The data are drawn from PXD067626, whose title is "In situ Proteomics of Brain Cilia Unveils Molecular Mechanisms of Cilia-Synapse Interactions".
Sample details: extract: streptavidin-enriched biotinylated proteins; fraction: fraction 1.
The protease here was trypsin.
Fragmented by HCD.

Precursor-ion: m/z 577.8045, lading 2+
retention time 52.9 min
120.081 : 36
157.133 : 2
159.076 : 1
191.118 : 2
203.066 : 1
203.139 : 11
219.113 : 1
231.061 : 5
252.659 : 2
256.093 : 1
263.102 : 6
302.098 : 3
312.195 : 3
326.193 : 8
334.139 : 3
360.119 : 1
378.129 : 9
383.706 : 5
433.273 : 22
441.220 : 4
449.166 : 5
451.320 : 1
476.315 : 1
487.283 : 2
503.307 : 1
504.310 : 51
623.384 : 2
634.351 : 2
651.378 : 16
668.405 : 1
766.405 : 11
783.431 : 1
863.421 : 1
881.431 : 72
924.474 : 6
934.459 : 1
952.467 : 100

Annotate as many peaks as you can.
Imm-F: 120.081
internal AF-28: 191.118
internal DD-28: 203.066
y2: 203.139
internal AF: 219.113
internal DD: 231.061
internal FD: 263.102
internal DDA: 302.098
internal AFD: 334.139
internal FDD: 378.129
b1: 433.273
internal AFDD: 449.166
a2: 476.315
b2-17: 487.283
b2: 504.310
a3: 623.384
b3-17: 634.351
b3: 651.378
b4: 766.405
b5-18: 863.421
b5: 881.431
a6: 924.474
b6-18: 934.459
b6: 952.467

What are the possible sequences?
(+304.21)-QAFDDAIA, confident